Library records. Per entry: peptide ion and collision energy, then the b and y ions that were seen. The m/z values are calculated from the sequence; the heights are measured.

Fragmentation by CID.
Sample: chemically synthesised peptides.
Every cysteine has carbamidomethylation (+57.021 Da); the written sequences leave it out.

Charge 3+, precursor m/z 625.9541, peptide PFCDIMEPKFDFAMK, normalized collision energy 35
816.367 <100%> <y13++>
492.255 <59%> <y8++>
889.901 <52%> <y14++>
678.838 <26%> <y11++>
496.259 <24%> <y4>
520.186 <20%> <b4>
611.286 <18%> <y5>
736.352 <18%> <y12++>
758.354 <18%> <y6>
893.353 <17%> <b7>
983.502 <17%> <y8>
245.128 <11%> <b2>
764.311 <11%> <b6>
405.159 <9%> <b3>
799.855 <9%> <b13++>
559.754 <8%> <b9++>
690.802 <8%> <b11++>
633.270 <7%> <b5>
865.375 <5%> <b14++>
886.449 <4%> <y7>
278.153 <3%> <y2>
443.728 <3%> <y7++>
990.406 <3%> <b8>
248.633 <2%> <y4++>
379.681 <2%> <y6++>
1112.544 <2%> <y9>
1243.585 <2%> <y10>

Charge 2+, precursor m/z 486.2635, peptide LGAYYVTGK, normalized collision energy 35
801.414 <100%> <y7>
567.314 <92%> <y5>
730.377 <89%> <y6>
858.436 <84%> <y8>
171.113 <38%> <b2>
568.277 <32%> <b5>
404.250 <28%> <y4>
242.150 <27%> <b3>
305.182 <26%> <y3>
405.213 <23%> <b4>
667.345 <13%> <b6>
401.211 <12%> <y7++>
204.134 <7%> <y2>
768.393 <5%> <b7>
429.721 <2%> <y8++>
147.113 <1%> <y1>
365.692 <1%> <y6++>
825.414 <1%> <b8>

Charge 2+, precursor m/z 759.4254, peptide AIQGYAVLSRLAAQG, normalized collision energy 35
721.909 <100%> <b14++>
1243.716 <54%> <b12>
622.362 <34%> <b12++>
657.880 <30%> <b13++>
1314.753 <27%> <b13>
1172.679 <21%> <b11>
1059.595 <12%> <b10>
275.135 <11%> <y3>
586.843 <7%> <b11++>
702.389 <7%> <y7>
816.461 <7%> <b8>
615.357 <6%> <y6>
703.377 <6%> <b7>
903.493 <6%> <b9>
346.172 <5%> <y4>
723.907 <5%> <y14++>
815.473 <5%> <y8>
459.256 <4%> <y5>
530.301 <3%> <b10++>
914.542 <3%> <y9>
985.579 <3%> <y10>
604.309 <2%> <b6>
533.272 <1%> <b5>
1205.664 <1%> <y12>

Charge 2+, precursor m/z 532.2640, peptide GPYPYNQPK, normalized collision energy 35
746.383 <100%> <y6>
455.227 <29%> <y7++>
318.145 <23%> <b3>
909.446 <10%> <y7>
373.695 <6%> <y6++>
649.330 <4%> <y5>
155.081 <3%> <b2>
244.166 <3%> <y2>
486.267 <2%> <y4>
503.753 <2%> <y8++>
820.362 <2%> <b7>

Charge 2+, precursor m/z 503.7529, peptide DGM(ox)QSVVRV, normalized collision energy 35
445.213 <100%> <b8++>
274.187 <55%> <y2>
373.256 <53%> <y3>
472.324 <50%> <y4>
687.415 <34%> <y6>
559.356 <32%> <y5>
733.319 <32%> <b7>
446.239 <24%> <y8++>
417.729 <21%> <y7++>
634.250 <21%> <b6>
448.150 <18%> <b4>
320.091 <11%> <b3>
535.182 <8%> <b5>
889.420 <5%> <b8>
344.211 <3%> <y6++>

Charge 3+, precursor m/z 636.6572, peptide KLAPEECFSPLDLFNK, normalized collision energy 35
846.472 <100%> <y7>
423.740 <74%> <y7++>
531.750 <54%> <b9++>
798.374 <40%> <y13++>
467.256 <37%> <y8++>
1062.492 <26%> <b9>
933.504 <25%> <y8>
750.874 <21%> <b13++>
488.234 <19%> <b8++>
313.223 <18%> <b3>
975.460 <17%> <b8>
881.429 <14%> <b15++>
824.408 <13%> <b14++>
828.392 <12%> <b7>
408.224 <10%> <y3>
521.308 <9%> <y4>
540.790 <9%> <y9++>
620.805 <9%> <y10++>
749.419 <8%> <y6>
668.361 <7%> <b6>
694.332 <7%> <b12++>
833.893 <7%> <y14++>
685.326 <6%> <y11++>
1080.572 <6%> <y9>
580.276 <5%> <b10++>
261.156 <4%> <y2>
414.700 <4%> <b7++>
539.319 <3%> <b5>
242.186 <2%> <b2>

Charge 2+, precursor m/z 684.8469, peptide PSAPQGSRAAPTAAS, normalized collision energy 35
632.326 <100%> <b14++>
923.469 <99%> <b10>
596.807 <49%> <b13++>
1113.565 <45%> <y12>
557.286 <43%> <y12++>
446.225 <42%> <y5>
588.299 <42%> <y7>
561.289 <20%> <b12++>
592.805 <17%> <y13++>
888.453 <13%> <y10>
852.432 <10%> <b9>
481.241 <9%> <b5>
781.395 <7%> <b8>
256.129 <6%> <b3>
517.262 <6%> <y6>
1184.602 <6%> <y13>
510.765 <5%> <b11++>
462.238 <4%> <b10++>
1016.512 <4%> <y11>
538.262 <3%> <b6>
636.321 <3%> <y14++>
744.400 <3%> <y8>
831.432 <3%> <y9>
444.730 <2%> <y10++>
625.294 <2%> <b7>
1020.522 <2%> <b11>
1121.570 <2%> <b12>
1192.607 <2%> <b13>
1271.634 <2%> <y14>
353.182 <1%> <b4>